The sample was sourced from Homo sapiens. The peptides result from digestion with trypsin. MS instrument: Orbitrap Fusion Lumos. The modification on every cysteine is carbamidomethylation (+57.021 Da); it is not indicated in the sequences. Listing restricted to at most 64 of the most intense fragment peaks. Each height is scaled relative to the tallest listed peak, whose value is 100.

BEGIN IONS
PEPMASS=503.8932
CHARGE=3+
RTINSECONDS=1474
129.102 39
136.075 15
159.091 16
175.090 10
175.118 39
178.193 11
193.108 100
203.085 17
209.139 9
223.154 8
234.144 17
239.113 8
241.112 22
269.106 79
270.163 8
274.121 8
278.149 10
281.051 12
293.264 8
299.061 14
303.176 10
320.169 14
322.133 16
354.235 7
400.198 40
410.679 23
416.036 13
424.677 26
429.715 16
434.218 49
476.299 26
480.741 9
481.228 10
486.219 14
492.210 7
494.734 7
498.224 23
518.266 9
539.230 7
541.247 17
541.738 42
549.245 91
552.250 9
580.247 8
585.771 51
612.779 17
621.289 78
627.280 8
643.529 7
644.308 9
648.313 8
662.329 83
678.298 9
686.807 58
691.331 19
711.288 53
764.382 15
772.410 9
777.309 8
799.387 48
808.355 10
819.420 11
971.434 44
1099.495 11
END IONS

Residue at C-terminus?
Arginine, R.

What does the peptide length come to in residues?
13 residues long.

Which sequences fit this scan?
HMAAQGDHLDCVR, secure, 99%

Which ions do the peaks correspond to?
175.12 y1, 434.22 y3, 549.25 y4, 662.33 y5, 799.39 y6, 400.20 y6^2+, 971.43 y8, 486.22 y8^2+, 1099.50 y9, 585.77 y10^2+, 621.29 y11^2+, 686.81 y12^2+, 269.11 b2, 711.29 b7, 424.68 b8^2+, 541.25 y9-H2O^2+, 541.74 y9-NH3^2+, 612.78 y11-NH3^2+, 678.30 y12-NH3^2+, 322.13 b3-H2O, 241.11 a2, 498.22 p-NH3^3+, 175.09 MA-CO internal, 203.09 MA internal, 274.12 MAA internal

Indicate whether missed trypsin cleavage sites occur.
None were missed.

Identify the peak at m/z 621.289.
m/z 621.289 represents y11^2+, namely the last 11 residues (AAQGDHLDCVR), charge 2+.

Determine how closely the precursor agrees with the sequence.
Since the calculated m/z is 503.8944, the error works out to -2.3 ppm.